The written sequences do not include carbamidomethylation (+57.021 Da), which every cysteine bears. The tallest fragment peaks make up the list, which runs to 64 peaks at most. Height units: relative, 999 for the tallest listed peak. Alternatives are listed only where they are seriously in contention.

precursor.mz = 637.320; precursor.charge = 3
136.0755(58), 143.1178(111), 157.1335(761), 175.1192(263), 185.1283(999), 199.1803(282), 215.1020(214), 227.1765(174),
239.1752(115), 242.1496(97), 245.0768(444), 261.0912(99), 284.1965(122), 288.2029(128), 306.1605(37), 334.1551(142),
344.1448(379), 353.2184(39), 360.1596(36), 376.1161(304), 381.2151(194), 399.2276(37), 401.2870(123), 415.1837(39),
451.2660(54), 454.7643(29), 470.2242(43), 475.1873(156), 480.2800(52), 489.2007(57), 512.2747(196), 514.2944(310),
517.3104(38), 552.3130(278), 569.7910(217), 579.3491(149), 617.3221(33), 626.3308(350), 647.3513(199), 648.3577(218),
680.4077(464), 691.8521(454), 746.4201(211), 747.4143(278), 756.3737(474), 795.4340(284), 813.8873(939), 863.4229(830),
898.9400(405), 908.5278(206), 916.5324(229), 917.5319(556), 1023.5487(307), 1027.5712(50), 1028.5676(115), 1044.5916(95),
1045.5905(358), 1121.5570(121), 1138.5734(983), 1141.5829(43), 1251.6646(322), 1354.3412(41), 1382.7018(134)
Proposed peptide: LAVDEMIDDLDKTYLR
Est. probability: 90%
Close rivals: none in contention
Theoretical neutral mass: 1908.9503 Da | Explained intensity: 73% | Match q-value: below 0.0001 | Source protein: FAM161 homolog famh-136 (famh-136, P30629) | Species: Caenorhabditis elegans | Observed mass: 1908.938 Da | Order taken from the database: none
Annotation: 136.0755 [imm. Y], 157.1335 [a2], 175.1192 [y1], 185.1283 [b2], 215.1020 [VD internal], 245.0768 [DE internal], 261.0912 [EM internal], 284.1965 [b3], 288.2029 [y2], 344.1448 [VDE internal], 360.1596 [MID internal], 376.1161 [DEM internal], 381.2151 [b4-H2O], 399.2276 [b4], 415.1837 [AVDE internal], 451.2660 [y3], 454.7643 [y7++], 475.1873 [VDEM internal], 489.2007 [DEMI internal], 512.2747 [y8++], 552.3130 [y4], 569.7910 [y9++], 617.3221 [y10-H2O++], 626.3308 [y10++], 680.4077 [y5], 691.8521 [y11++], 756.3737 [y12++], 795.4340 [y6], 813.8873 [y13++], 863.4229 [y14++], 898.9400 [y15++], 908.5278 [y7], 1023.5487 [y8], 1121.5570 [y9-NH3], 1138.5734 [y9], 1251.6646 [y10], 1382.7018 [y11]
Apparently also in the isolation window: ILQGLVMDILR (2+), giving 227.1765 [b2], 401.2870 [y3], 647.3513 [y5], 746.4201 [y6], 916.5324 [y8], 1044.5916 [y9]

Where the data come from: The analysed material came from Caenorhabditis elegans. Sample details: material: whole worms; extract: tryptic digest of worm lysate. Digestion of the proteins employed trypsin. Note that the instrument was Q Exactive.